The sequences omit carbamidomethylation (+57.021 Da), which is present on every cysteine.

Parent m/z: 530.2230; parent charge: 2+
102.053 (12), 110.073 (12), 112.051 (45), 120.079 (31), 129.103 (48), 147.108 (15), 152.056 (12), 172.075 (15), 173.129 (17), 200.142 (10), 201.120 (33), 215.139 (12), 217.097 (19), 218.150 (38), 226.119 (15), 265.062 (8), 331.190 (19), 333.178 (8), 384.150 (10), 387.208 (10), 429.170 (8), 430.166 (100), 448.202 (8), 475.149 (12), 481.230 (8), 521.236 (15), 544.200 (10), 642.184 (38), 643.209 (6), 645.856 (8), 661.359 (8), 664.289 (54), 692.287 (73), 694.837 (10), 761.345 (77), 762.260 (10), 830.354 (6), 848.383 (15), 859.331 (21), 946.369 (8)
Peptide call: ISPS[Phospho]FDDAK
Match confidence: confident
Mods: phosphorylation on S4
Formula: C43H67N10O19P
Precursor error: -0.7 ppm
Share of listed intensity explained: 58%
Bonds covered: 6 of 8
Neutral mass: 1058.431 Da
Stretches of unproven order: S4-F5, A8-K9
Labelled peaks:
218.150,y(2)
333.178,y(3)
448.202,y(4)
762.260,y(6)
859.331,y(7)
430.166,y(7)(2+)
946.369,y(8)
201.120,b(2)
129.103,y(1)-18
664.289,y(6)-98
761.345,y(7)-98
848.383,y(8)-98
173.129,a(2)
481.230,parent-98(2+)
642.184,internal PS[Phospho]FDD
120.079,immonium F

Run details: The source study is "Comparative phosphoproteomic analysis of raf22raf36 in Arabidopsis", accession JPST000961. The specimen is from Arabidopsis thaliana. The protease here was trypsin. The instrument was TripleTOF 5600.